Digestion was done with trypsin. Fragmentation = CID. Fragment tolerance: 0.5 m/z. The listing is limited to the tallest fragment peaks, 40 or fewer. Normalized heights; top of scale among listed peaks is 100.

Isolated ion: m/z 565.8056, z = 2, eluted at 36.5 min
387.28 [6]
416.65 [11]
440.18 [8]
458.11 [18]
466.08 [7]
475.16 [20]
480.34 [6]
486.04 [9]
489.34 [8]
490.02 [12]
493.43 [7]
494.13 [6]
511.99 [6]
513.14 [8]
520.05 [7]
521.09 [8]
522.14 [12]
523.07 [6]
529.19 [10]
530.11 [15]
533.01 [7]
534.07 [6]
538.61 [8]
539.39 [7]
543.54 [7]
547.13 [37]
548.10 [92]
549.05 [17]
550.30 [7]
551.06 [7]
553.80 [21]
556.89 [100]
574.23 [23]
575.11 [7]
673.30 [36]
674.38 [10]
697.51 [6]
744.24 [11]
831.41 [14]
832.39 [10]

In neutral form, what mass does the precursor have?
First m/z − 1.00728, then × 2: 1129.597 Da.

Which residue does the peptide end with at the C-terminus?
K, that is, lysine.

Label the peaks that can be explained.
y4 475.16
y5 574.23
y6 673.30
y7 744.24
y8 831.41
b5 458.11
b5-H2O 440.18
a6 529.19
parent-H2O^2+ 556.89
y5 13C 575.11
y6 13C 674.38
y8 13C 832.39

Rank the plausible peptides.
LGESAVVDNVK
Posterior probability: 99%

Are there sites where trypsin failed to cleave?
None were missed.

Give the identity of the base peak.
The ion observed at m/z 556.89 is parent-H2O^2+. It represents the whole peptide after loss of water.